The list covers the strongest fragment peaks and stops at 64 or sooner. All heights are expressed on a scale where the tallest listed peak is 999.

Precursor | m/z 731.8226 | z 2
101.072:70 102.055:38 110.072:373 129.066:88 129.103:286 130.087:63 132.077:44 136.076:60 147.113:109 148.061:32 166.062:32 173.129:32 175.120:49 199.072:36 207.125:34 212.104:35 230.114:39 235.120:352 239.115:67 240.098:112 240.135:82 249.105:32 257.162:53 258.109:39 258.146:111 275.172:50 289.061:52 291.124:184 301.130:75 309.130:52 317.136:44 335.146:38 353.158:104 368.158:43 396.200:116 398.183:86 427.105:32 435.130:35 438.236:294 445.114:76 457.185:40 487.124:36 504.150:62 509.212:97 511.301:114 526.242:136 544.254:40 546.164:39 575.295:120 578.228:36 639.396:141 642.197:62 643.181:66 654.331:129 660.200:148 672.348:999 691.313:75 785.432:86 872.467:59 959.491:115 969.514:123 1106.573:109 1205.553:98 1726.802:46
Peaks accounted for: Imm-Q at 101.072, Imm-H at 110.072, y1-H2O+ at 129.103, y1-NH3+ at 130.087, Imm-Y at 136.076, y1+ at 147.113, b2-NH3+ at 199.072, internal PH-CO at 207.125, internal PH at 235.120, internal TH at 239.115, y2-H2O+ at 257.162, y2-NH3+ at 258.146, y2+ at 275.172, internal HC(triox) at 289.061, internal HY at 301.130, b3-H2O+ at 335.146, b3+ at 353.158, internal PHY at 398.183, y3+ at 438.236, b4-NH3+ at 487.124, b4+ at 504.150, internal PHYQ at 526.242, y4+ at 575.295, b6-H2O+ at 660.200, y5+ at 672.348, y6+ at 785.432, y7+ at 872.467, y8+ at 959.491
Peptide matches:
  NTHC(triox)SSLPHYQK - 90%
Protein match: Matrin-3 (MATR3, P43243)
Position in protein: 818-829
Taxon: Homo sapiens
Neutral mass: 1461.631 Da

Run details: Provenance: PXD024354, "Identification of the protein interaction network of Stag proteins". The sample originates from Homo sapiens. The sample was digested using trypsin. Mass spectrometer: Q Exactive. Fragment peaks have been charge-reduced to 1+ wherever their charge could be determined.